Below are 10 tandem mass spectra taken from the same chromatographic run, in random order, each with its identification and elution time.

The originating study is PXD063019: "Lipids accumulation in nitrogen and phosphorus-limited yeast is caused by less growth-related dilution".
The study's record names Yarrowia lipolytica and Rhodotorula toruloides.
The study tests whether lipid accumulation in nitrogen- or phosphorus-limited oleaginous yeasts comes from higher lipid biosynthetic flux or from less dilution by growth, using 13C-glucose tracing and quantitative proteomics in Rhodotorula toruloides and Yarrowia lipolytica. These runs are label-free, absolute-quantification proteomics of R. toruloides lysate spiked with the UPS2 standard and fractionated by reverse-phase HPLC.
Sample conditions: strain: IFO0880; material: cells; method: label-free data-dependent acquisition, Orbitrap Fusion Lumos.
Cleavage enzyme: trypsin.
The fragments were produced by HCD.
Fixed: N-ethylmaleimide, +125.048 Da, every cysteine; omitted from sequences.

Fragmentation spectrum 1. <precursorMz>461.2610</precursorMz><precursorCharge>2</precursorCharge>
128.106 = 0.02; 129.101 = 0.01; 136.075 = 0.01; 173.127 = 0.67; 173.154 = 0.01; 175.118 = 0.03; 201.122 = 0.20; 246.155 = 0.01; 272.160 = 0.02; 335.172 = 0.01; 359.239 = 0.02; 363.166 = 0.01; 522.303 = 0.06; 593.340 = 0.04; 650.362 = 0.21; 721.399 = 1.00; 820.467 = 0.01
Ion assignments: [(136.075, "imm Y"), (173.127, "a2"), (175.118, "y1"), (201.122, "b2"), (246.155, "y2"), (272.160, "b3"), (359.239, "y3"), (363.166, "internal AGAY"), (522.303, "y4"), (593.340, "y5"), (650.362, "y6"), (721.399, "y7"), (820.467, "y8")]
Proposed peptide: TVAGAYIAR
Estimated confidence: 99%
Recorded at 31.5 min

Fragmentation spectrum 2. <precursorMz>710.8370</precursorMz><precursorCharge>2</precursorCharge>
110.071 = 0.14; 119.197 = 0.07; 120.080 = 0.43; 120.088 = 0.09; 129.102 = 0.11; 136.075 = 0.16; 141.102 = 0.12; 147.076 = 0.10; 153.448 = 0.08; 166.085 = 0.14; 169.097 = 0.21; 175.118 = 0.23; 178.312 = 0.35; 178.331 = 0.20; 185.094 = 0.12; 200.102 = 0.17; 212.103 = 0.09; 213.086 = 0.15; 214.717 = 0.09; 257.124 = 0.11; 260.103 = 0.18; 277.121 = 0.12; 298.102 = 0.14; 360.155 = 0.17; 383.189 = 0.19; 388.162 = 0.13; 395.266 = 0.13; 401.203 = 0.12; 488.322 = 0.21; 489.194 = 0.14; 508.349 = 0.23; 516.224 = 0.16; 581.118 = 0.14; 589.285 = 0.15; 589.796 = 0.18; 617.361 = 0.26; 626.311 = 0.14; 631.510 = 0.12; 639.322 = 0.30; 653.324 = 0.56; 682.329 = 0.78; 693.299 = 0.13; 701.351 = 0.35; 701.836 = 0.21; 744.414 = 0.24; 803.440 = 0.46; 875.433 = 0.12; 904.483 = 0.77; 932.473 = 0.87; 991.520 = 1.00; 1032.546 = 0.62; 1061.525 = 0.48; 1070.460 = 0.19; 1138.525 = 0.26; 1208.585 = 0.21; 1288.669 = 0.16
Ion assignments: [(110.071, "imm H"), (120.080, "imm F"), (175.118, "y1"), (185.094, "a2"), (213.086, "b2"), (360.155, "b3"), (489.194, "b4"), (653.324, "y11^2+"), (701.836, "parent-H2O^2+"), (744.414, "y6"), (932.473, "y8"), (1061.525, "y9"), (1208.585, "y10")]
Proposed peptide: DPFEGMTFAHLR
Estimated confidence: 99%
Recorded at 68.0 min

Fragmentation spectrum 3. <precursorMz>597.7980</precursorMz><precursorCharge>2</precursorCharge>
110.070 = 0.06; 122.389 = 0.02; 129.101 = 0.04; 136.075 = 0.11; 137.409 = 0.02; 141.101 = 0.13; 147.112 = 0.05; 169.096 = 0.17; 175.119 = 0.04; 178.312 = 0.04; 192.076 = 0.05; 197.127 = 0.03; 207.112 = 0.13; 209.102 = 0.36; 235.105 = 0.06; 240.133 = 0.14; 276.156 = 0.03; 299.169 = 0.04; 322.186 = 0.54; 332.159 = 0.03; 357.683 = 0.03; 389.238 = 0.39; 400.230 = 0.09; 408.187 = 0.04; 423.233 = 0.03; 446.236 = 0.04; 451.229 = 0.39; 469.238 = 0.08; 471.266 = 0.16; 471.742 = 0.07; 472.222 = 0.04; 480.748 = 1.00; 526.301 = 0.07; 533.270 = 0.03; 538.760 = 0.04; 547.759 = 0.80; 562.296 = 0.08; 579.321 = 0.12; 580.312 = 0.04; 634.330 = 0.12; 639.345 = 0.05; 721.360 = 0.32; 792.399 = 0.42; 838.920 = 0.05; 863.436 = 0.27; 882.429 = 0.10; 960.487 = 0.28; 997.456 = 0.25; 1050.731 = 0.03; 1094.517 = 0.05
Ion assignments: [(136.075, "imm Y"), (141.101, "internal AP-CO"), (169.096, "internal AP"), (175.119, "y1"), (207.112, "a2"), (235.105, "b2"), (240.133, "internal APA"), (332.159, "b3"), (400.230, "y3"), (471.266, "y4"), (471.742, "y9-H2O^2+"), (480.748, "y9^2+"), (634.330, "y5"), (721.360, "y6"), (792.399, "y7"), (863.436, "y8"), (960.487, "y9")]
Proposed peptide: YAPAASYAPQR
Estimated confidence: 99%
Recorded at 29.2 min

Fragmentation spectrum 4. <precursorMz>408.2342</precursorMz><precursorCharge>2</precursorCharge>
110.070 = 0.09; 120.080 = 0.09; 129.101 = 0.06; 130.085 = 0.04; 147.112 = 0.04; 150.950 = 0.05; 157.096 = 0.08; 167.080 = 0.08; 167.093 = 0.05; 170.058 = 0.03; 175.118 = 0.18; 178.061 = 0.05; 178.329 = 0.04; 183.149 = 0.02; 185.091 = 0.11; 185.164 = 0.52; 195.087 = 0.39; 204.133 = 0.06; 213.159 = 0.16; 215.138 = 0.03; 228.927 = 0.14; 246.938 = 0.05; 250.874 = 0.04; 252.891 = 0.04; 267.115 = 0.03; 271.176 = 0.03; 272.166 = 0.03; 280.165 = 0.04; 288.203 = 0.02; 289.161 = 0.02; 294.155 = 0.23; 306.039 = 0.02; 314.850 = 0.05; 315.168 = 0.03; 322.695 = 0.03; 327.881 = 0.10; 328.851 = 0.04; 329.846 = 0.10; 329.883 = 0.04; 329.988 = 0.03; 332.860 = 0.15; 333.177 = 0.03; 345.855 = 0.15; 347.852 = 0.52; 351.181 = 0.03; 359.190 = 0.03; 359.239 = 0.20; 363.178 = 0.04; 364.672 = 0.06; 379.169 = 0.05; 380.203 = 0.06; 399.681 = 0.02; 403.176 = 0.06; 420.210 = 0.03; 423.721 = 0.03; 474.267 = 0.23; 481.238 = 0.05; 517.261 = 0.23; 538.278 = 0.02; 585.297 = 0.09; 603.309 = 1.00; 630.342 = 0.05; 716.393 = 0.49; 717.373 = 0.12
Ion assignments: [(175.118, "y1"), (185.164, "a2"), (213.159, "b2"), (271.176, "y2-NH3"), (288.203, "y2"), (359.239, "y3"), (474.267, "y4"), (585.297, "y5-H2O"), (603.309, "y5"), (716.393, "y6")]
Proposed peptide: VLEDALR
Estimated confidence: 99%
Recorded at 37.9 min

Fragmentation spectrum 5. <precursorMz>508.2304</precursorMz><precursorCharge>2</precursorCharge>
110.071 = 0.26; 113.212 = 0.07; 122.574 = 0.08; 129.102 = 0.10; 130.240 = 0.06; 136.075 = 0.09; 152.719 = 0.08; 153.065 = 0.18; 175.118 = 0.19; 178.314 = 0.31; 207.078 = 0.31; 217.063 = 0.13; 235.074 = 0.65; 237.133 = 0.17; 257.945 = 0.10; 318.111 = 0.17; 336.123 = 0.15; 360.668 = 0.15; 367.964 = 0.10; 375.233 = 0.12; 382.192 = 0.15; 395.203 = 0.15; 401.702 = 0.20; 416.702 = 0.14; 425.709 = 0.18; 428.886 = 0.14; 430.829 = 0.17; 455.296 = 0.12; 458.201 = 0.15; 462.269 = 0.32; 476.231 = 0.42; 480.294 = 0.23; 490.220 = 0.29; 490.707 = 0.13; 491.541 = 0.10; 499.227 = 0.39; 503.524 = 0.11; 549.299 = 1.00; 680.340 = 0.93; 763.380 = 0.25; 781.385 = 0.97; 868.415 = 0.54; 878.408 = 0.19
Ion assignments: [(175.118, "y1"), (207.078, "a2"), (217.063, "b2-H2O"), (235.074, "b2"), (318.111, "b3-H2O"), (336.123, "b3"), (375.233, "y3"), (382.192, "y7-H2O^2+"), (425.709, "y8-H2O^2+"), (462.269, "y4"), (476.231, "parent-CH4SO^2+"), (499.227, "parent-H2O^2+"), (549.299, "y5"), (680.340, "y6"), (763.380, "y7-H2O"), (781.385, "y7"), (868.415, "y8")]
Proposed peptide: M(ox)STMSSSLR
Estimated confidence: 99%
Recorded at 22.3 min

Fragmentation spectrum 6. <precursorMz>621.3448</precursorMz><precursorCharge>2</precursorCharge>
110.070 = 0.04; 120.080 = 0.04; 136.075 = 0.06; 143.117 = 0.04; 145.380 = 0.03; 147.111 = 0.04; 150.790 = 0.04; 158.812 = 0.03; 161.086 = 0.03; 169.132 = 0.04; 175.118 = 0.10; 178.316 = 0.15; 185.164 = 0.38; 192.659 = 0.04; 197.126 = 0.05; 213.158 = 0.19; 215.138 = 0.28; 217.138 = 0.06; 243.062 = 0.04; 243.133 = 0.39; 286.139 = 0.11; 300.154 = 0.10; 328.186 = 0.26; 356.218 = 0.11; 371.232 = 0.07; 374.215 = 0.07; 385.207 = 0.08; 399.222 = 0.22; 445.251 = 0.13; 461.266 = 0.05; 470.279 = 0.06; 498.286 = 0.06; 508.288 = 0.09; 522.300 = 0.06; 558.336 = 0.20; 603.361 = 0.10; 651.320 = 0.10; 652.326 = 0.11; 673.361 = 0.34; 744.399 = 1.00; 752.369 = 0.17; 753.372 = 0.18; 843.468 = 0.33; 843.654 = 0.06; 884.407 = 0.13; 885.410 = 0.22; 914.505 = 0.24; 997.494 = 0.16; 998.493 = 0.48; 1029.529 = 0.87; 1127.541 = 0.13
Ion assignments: [(175.118, "y1"), (185.164, "a2"), (213.158, "b2"), (286.139, "internal DAV"), (300.154, "internal LDA"), (328.186, "b3"), (374.215, "y3"), (399.222, "b4"), (445.251, "y4"), (498.286, "b5"), (558.336, "y5"), (673.361, "y6"), (744.399, "y7"), (843.468, "y8"), (914.505, "y9"), (1029.529, "y10")]
Proposed peptide: VLDAVADLAAQR
Estimated confidence: 99%
Recorded at 59.7 min

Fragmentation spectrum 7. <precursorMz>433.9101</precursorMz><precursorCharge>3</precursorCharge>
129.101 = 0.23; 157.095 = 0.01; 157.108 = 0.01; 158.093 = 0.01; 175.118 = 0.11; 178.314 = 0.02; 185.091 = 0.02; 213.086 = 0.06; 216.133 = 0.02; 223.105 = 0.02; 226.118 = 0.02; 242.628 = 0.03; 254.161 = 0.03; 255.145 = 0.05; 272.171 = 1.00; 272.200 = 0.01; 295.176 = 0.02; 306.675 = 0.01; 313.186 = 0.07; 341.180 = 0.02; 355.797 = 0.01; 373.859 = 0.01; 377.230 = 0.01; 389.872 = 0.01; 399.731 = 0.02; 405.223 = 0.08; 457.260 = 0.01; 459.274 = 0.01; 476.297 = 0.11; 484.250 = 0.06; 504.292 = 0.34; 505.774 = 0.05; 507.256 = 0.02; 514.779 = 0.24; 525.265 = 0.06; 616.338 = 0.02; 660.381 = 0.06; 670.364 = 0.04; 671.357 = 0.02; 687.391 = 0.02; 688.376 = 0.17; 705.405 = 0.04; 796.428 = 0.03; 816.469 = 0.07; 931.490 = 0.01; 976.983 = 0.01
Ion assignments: [(157.095, "internal PS-CO"), (157.108, "y1-H2O"), (158.093, "y1-NH3"), (175.118, "y1"), (185.091, "internal PS"), (213.086, "internal PD"), (216.133, "internal SK"), (242.628, "y4^2+"), (254.161, "y2-H2O"), (255.145, "y2-NH3"), (272.171, "y2"), (295.176, "internal PSK-H2O"), (306.675, "y5^2+"), (313.186, "internal PSK"), (341.180, "internal KPD"), (377.230, "a3"), (399.731, "b7-H2O^2+"), (405.223, "b3"), (457.260, "b8^2+"), (476.297, "a4"), (484.250, "y4"), (504.292, "b4"), (505.774, "b9-H2O^2+"), (514.779, "b9^2+"), (525.265, "internal PSKPD"), (660.381, "a6"), (670.364, "b6-H2O"), (688.376, "b6"), (796.428, "y7"), (816.469, "b7")]
Proposed peptide: RTFVPSKPDPR
Estimated confidence: 99%
Recorded at 24.2 min

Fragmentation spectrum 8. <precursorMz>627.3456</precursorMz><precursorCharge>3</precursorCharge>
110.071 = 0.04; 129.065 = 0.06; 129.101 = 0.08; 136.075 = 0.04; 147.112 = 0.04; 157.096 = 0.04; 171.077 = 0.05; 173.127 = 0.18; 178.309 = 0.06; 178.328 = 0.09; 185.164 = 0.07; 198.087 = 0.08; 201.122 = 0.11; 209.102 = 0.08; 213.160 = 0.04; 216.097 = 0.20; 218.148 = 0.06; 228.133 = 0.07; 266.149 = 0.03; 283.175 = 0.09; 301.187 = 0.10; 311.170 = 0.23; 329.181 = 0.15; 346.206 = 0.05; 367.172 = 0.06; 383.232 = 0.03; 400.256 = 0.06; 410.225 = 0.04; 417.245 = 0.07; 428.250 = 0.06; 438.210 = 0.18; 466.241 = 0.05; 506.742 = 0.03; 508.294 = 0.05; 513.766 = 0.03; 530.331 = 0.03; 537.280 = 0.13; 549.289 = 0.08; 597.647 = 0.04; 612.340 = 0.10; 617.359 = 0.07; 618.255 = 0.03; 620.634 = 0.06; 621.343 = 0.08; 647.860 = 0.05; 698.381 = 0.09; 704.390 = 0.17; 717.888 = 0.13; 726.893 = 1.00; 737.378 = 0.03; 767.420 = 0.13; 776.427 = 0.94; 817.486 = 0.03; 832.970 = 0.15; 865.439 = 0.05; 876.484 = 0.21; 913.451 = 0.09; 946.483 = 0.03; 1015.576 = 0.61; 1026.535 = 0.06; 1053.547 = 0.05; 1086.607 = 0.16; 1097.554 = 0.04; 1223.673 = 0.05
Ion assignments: [(110.071, "imm H"), (129.065, "b2"), (129.101, "y1-H2O"), (147.112, "y1"), (157.096, "internal VG"), (185.164, "internal LV-CO"), (198.087, "b3-H2O"), (201.122, "y2-NH3"), (209.102, "internal AH"), (213.160, "internal LV"), (216.097, "b3"), (218.148, "y2"), (301.187, "a4"), (311.170, "b4-H2O"), (329.181, "b4"), (346.206, "y3"), (367.172, "internal GTAH"), (400.256, "a5"), (417.245, "y4"), (428.250, "b5"), (508.294, "y10^2+"), (530.331, "y5"), (612.340, "y12^2+"), (617.359, "y6"), (621.343, "parent-H2O^3+"), (647.860, "y13^2+"), (698.381, "y14^2+"), (704.390, "y7"), (717.888, "y15-H2O^2+"), (726.893, "y15^2+"), (767.420, "y16-H2O^2+"), (776.427, "y16^2+"), (817.486, "y8"), (832.970, "y17^2+"), (865.439, "b10"), (876.484, "y18^2+"), (1015.576, "y10"), (1086.607, "y11"), (1223.673, "y12")]
Proposed peptide: GASLVGTAHAPTLSSIAQAK
Estimated confidence: 99%
Recorded at 55.7 min

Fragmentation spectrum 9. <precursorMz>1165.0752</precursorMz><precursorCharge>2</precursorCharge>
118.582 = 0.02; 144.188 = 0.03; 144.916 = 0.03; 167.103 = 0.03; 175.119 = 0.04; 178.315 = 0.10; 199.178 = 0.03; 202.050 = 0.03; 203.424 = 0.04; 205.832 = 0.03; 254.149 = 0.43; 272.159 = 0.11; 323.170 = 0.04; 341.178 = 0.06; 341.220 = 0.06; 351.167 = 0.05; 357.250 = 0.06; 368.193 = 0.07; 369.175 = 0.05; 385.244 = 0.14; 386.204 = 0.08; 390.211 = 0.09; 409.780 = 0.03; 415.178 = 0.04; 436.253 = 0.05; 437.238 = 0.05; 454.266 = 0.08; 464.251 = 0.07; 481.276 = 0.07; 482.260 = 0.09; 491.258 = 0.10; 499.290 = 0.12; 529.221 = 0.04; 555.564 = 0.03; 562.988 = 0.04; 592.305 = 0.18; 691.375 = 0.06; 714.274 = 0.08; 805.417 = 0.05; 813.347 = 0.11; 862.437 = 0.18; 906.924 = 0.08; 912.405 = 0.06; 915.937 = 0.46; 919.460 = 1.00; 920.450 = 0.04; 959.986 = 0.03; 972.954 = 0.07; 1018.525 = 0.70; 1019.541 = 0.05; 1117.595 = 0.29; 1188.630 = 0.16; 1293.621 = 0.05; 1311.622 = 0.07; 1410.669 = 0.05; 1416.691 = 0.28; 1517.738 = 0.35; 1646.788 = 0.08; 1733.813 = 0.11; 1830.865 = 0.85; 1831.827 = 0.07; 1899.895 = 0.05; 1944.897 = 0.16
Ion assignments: [(175.119, "y1"), (254.149, "b3-H2O"), (272.159, "b3"), (341.220, "internal ILN"), (357.250, "a4"), (385.244, "b4"), (390.211, "y3"), (481.276, "b5-H2O"), (482.260, "b5-NH3"), (491.258, "y4"), (499.290, "b5"), (592.305, "y5"), (691.375, "y6"), (714.274, "internal PSETCA"), (805.417, "y7"), (862.437, "y8"), (906.924, "y17-H2O^2+"), (915.937, "y17^2+"), (919.460, "y9"), (972.954, "y18^2+"), (1018.525, "y10"), (1117.595, "y11"), (1188.630, "y12"), (1293.621, "b12-H2O"), (1311.622, "b12"), (1416.691, "y13"), (1517.738, "y14"), (1646.788, "y15"), (1733.813, "y16"), (1830.865, "y17"), (1944.897, "y18")]
Proposed peptide: GTILNPSETCAVVGGNVTTSQR
Estimated confidence: 99%
Recorded at 68.8 min

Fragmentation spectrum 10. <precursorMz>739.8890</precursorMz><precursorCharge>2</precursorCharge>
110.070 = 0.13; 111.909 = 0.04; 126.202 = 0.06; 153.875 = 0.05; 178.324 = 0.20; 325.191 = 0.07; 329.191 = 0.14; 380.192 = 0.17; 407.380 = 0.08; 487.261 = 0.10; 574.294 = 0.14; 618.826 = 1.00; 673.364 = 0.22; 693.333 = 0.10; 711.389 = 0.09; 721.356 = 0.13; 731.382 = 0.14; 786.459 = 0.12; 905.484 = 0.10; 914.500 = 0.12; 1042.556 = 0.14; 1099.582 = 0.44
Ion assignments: [(110.070, "imm H"), (329.191, "y3"), (380.192, "b3"), (487.261, "y5"), (574.294, "y6"), (618.826, "y12^2+"), (673.364, "y7"), (693.333, "b6"), (731.382, "parent-NH3^2+"), (786.459, "y8"), (905.484, "b8"), (914.500, "y9"), (1042.556, "y10"), (1099.582, "y11")]
Proposed peptide: LEHGQQIVSGTPGR
Estimated confidence: 99%
Recorded at 26.3 min